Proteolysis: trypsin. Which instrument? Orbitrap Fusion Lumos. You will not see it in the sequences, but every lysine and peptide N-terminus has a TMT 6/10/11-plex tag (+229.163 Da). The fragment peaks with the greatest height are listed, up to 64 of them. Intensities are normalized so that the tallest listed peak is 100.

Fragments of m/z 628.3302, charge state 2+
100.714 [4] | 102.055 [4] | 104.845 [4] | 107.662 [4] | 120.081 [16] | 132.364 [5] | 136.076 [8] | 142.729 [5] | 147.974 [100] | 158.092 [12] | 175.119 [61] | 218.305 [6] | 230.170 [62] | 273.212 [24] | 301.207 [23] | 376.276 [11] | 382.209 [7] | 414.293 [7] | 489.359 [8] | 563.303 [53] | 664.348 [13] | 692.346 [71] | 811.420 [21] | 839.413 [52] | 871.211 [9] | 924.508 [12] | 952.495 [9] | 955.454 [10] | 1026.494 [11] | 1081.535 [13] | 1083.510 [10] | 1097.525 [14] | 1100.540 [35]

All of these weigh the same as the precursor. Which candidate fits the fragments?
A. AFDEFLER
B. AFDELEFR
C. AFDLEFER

The answer is AFDEFLER, option A.

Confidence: very high, 98%
Annotated peaks: 175.119 y1, 955.454 y7, 301.207 b1, 563.303 b3, 692.346 b4, 839.413 b5, 952.495 b6, 1081.535 b7, 158.092 y1-NH3, 273.212 a1, 664.348 a4, 811.420 a5, 924.508 a6, 102.055 imm E, 120.081 imm F, 230.170 intact tag